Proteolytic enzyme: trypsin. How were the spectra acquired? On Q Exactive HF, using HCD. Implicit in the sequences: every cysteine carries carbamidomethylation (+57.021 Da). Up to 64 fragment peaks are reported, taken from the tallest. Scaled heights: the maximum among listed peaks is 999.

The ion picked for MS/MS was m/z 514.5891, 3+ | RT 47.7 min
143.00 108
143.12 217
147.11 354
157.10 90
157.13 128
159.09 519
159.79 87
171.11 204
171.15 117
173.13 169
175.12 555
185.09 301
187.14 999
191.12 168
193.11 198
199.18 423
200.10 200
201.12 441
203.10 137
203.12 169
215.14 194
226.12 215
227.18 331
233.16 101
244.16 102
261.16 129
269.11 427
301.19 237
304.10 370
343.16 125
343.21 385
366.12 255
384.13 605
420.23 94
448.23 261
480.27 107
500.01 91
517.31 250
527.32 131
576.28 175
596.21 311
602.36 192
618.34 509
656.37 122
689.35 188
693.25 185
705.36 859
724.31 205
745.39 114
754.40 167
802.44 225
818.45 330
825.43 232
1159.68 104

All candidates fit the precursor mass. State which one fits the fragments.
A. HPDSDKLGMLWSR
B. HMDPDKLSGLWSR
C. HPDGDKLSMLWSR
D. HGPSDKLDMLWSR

Choice B, HMDPDKLSGLWSR. Number of matched b and y ions: 2 for A, 9 for B, 2 for C and 2 for D.

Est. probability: 99%
Labelled peaks:
m/z 705.36: y6
m/z 384.13: b3
m/z 175.12: y1
m/z 159.09: W immonium
m/z 618.34: y5
m/z 269.11: b2
m/z 818.45: y7
m/z 596.21: b5
m/z 448.23: y3
m/z 366.12: b3-H2O
m/z 724.31: b6